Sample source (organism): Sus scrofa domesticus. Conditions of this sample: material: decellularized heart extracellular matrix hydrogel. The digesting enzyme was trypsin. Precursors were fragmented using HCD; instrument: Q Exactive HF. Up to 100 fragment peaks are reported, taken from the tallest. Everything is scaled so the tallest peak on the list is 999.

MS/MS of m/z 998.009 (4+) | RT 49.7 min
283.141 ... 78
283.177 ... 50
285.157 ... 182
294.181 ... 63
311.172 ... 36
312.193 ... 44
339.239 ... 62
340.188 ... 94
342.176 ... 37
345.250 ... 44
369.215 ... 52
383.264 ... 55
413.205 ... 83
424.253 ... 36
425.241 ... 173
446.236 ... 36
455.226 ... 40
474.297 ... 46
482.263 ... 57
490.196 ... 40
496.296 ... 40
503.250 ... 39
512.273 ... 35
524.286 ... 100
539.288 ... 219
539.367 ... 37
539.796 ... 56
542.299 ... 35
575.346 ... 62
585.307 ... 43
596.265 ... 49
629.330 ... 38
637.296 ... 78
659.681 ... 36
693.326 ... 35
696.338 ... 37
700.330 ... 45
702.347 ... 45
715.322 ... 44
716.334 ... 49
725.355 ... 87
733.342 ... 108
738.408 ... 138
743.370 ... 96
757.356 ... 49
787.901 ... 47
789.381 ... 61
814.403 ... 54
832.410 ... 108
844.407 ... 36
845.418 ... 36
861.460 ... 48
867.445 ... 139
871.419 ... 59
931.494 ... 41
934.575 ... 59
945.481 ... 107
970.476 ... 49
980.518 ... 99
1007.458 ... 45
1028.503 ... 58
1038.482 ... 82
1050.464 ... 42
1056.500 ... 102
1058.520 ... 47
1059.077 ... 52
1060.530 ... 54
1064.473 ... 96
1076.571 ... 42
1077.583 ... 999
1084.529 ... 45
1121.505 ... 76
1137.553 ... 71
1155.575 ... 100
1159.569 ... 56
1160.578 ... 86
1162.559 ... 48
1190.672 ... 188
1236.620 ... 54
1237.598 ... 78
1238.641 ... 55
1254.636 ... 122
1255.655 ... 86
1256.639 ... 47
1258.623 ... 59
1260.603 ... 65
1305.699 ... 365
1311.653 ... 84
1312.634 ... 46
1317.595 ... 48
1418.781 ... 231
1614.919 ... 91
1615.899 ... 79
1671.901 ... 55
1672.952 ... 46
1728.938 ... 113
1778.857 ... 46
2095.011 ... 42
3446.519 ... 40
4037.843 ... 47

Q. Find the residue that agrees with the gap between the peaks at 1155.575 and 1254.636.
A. Observed 99.061, residue mass 99.068, matched to valine (V).

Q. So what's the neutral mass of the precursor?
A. Multiplying (m/z − 1.00728) by 4 gives a neutral mass of 3988.007 Da.

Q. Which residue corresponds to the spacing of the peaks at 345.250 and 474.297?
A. The distance between the peaks is 129.047, which fits the residue mass of glutamate (E), 129.043.

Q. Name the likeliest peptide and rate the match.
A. NAVGSISNPSEVVGPITC(cam)IDSYGGPVIDLPLEYTEVVK (confidence 0.99)

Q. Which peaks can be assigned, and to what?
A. 1077.58 y9; 1305.70 y11; 1418.78 y12; 539.29 y9²⁺; 1190.67 y10; 285.16 b3; 425.24 internal PVID; 867.45 y7; 738.41 y6; 1254.64 b13; 1728.94 y16; 733.34 internal PLEYTE; 1056.50 b11; 524.29 b6-H2O; 1155.58 b12; 980.52 y8; 743.37 b8; 340.19 internal PLE; 1614.92 y14; 725.36 b8-H2O; 1311.65 b14; 413.21 internal PSEV; 1038.48 b11-H2O; 1237.60 b13-NH3; 1137.55 b12-H2O; 294.18 internal PIT-H2O; 575.35 y5; 1028.50 a11; 482.26 y8-NH3²⁺; 1671.90 y15; 1236.62 b13-H2O; 369.22 internal GPIT; 474.30 y4; 700.33 internal PITC(cam)ID; 312.19 internal PIT; 345.25 y3; 585.31 internal PITC(cam)I; 490.20 internal TC(cam)ID; 503.25 internal PLEY; 629.33 b7; 342.18 b4; 311.17 internal GGPV; 542.30 b6; 512.27 internal PSEVV

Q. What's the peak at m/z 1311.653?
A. The signal at m/z 1311.653 corresponds to b14, namely the first 14 residues (NAVGSISNPSEVVG), charge 1+.

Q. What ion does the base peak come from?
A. It is y9 at m/z 1077.583: the last 9 residues (PLEYTEVVK), charge 1+.